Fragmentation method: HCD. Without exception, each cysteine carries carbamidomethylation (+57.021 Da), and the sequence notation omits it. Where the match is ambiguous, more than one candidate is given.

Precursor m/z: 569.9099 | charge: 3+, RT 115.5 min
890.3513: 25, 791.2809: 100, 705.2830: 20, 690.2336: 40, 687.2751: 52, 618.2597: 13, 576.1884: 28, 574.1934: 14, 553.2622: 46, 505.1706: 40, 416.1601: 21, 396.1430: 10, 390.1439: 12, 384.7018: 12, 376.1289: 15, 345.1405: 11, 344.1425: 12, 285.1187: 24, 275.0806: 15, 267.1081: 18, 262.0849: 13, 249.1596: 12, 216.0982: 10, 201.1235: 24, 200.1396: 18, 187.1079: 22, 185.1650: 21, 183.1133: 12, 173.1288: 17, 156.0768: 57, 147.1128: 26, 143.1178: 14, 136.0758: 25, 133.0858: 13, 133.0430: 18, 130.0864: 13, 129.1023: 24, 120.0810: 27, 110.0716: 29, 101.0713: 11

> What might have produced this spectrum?
CTQDLSLVTNCMEH, probability 99%

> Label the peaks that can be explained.
- y6, 791.2809
- y1, 156.0768
- b6-H2O, 687.2751
- y5, 690.2336
- b4, 505.1706
- Imm-H, 110.0716
- y4, 576.1884
- y7, 890.3513
- y2, 285.1187
- LS internal, 201.1235
- y3, 416.1601
- b6, 705.2830
- y2-H2O, 267.1081
- a1, 133.0430
- LS-CO internal, 173.1288
- NC internal, 275.0806
- TNC internal, 376.1289
- b5, 618.2597
- b2, 262.0849
- b3, 390.1439
- LS-H2O internal, 183.1133
- TQD internal, 345.1405
- Imm-Q, 101.0713
- TN internal, 216.0982
- y6(2+), 396.1430